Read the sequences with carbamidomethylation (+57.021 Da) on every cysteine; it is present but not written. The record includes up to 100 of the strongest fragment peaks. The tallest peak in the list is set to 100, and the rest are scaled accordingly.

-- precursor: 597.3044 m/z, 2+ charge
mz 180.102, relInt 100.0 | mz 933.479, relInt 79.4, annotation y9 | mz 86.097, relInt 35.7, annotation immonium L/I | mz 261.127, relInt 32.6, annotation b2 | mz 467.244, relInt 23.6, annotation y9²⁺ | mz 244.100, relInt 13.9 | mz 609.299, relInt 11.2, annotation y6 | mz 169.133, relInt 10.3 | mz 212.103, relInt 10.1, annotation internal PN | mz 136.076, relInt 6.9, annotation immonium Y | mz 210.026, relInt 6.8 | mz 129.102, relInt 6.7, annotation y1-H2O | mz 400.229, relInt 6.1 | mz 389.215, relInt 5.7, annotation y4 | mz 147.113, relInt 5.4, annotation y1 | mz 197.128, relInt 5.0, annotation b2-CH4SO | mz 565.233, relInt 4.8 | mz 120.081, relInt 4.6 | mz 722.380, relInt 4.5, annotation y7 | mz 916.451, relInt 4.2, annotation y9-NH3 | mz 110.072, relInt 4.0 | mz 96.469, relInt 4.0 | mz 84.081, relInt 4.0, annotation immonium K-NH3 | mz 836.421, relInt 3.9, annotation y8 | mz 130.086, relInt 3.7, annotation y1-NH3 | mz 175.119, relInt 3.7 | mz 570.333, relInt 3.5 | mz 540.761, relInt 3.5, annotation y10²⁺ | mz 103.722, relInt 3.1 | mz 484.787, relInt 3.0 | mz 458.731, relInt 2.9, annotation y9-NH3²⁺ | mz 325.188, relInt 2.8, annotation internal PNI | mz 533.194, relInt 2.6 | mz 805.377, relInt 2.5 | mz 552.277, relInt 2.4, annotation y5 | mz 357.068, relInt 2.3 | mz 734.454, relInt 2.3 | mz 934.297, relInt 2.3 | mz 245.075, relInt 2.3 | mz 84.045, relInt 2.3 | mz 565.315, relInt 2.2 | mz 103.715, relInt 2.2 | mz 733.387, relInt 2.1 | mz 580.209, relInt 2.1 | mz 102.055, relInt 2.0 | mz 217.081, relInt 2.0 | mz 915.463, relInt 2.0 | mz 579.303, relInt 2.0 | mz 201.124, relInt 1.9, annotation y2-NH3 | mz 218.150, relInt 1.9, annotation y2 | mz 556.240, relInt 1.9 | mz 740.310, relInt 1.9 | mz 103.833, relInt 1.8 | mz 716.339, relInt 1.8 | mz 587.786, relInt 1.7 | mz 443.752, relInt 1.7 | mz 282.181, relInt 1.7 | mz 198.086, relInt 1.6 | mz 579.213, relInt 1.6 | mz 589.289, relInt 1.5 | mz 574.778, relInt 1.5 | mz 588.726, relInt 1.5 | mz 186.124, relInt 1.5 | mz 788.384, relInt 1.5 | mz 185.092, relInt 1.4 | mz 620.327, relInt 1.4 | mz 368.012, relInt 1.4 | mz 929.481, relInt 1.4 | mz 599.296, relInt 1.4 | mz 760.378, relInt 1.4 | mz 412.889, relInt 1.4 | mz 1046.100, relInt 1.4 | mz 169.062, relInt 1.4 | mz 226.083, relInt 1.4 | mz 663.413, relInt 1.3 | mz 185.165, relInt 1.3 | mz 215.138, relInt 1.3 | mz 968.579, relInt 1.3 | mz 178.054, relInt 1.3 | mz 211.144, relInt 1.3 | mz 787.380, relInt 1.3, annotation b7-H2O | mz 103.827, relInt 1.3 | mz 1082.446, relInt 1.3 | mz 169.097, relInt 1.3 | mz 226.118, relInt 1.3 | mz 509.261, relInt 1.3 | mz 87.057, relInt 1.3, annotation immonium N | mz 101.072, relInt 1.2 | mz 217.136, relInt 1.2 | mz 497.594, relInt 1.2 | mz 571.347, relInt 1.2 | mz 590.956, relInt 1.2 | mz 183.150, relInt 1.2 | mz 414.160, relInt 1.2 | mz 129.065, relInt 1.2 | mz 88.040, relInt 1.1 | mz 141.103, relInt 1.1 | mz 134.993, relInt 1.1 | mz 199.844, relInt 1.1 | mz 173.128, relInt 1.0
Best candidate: LM(ox)PNIGYGNAK, secure
Calculated mass: 1192.5910 Da | Error: +2.7 ppm | Bonds covered: 9 of 10 | Observed mass: 1192.594 Da | Stretches of unproven order: G8-N9

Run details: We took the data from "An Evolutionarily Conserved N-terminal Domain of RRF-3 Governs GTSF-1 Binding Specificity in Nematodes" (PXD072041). Organisms in this study: Caenorhabditis briggsae and Pristionchus pacificus. Gravid adult lysate immunoprecipitation; short SDS-PAGE run, in-gel trypsin digestion, StageTip desalting; nano-LC C18 94 min gradient on Q Exactive Plus, top 10 data-dependent acquisition, label-free quantification with MaxQuant. Conditions of this sample: material: whole animals (gravid adults); genotype: wild type; treatment: IgG control (rabbit IgG); time: adult; extract: immunoprecipitation. Proteolysis was carried out with trypsin. The fragmentation method was HCD, and the measurements were made on Q Exactive Plus.